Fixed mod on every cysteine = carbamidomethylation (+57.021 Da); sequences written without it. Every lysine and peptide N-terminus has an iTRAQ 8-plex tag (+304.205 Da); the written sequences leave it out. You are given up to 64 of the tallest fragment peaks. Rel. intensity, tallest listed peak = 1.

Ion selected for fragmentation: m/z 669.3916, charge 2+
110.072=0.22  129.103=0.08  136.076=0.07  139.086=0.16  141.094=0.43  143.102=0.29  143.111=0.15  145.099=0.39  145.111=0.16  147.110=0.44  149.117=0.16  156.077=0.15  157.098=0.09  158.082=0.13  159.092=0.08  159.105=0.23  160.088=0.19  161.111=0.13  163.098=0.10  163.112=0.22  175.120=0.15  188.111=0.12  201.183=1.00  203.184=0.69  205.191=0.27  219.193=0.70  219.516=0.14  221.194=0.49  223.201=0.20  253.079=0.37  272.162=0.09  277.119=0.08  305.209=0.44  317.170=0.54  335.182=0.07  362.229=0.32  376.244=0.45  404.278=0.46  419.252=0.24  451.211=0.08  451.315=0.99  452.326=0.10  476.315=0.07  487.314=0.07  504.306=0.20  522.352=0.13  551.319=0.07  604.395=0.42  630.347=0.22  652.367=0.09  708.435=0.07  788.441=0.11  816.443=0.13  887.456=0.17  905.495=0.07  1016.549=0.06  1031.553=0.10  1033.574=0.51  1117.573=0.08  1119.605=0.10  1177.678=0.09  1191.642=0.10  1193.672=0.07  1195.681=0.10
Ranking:
* GGPNWAK [0.95]
Theoretical neutral mass: 1336.7713 Da; Explained intensity: 18%; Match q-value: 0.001; Protein: Glucosylceramidase (C7M84_018093, A0A423SIH3); Position in protein: 415-421; Protein's organism: Penaeus vannamei; Residues whose order the peaks leave open: P3-N4
Ions assigned:
451.32: y1 +K
522.35: y2 +A
708.44: y3 +W
362.23: b1 +G
419.25: b2 +G
630.35: b4 +PN
887.46: b6 +WA
159.09: Imm-W
305.21: cleaved tag

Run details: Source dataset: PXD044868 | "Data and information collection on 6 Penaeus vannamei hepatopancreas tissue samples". The sample comes from Penaeus vannamei. The sample: material: hepatopancreas; treatment: white spot syndrome virus infection; time: 12 h post infection. Digestion enzyme: trypsin. MS/MS acquired on Q Exactive HF.